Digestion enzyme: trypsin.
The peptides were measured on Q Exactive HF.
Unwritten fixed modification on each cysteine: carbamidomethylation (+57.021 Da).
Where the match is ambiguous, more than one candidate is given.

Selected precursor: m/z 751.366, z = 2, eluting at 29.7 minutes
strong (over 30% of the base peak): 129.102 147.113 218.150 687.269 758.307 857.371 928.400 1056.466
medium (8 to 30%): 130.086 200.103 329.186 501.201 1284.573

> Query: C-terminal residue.
Lysine, written K.

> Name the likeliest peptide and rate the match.
RGDGDADAVAQVEAK
ID confidence: 0.99

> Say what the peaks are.
y1-H2O = 129.102, y1-NH3 = 130.086, y1 = 147.113, internal-AQ = 200.103, y2 = 218.150, y3-H2O = 329.186, b5 = 501.201, b7 = 687.269, b8 = 758.307, b9 = 857.371, b10 = 928.400, b11 = 1056.466, b13 = 1284.573

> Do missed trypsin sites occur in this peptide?
Number missed: 1, directly after R1.

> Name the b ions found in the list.
b5, b7, b8, b9, b10, b11 and b13.

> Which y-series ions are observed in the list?
y1 and y2.

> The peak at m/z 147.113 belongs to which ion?
Ion y1 is the peak at m/z 147.113: the last residue (K), charge 1+.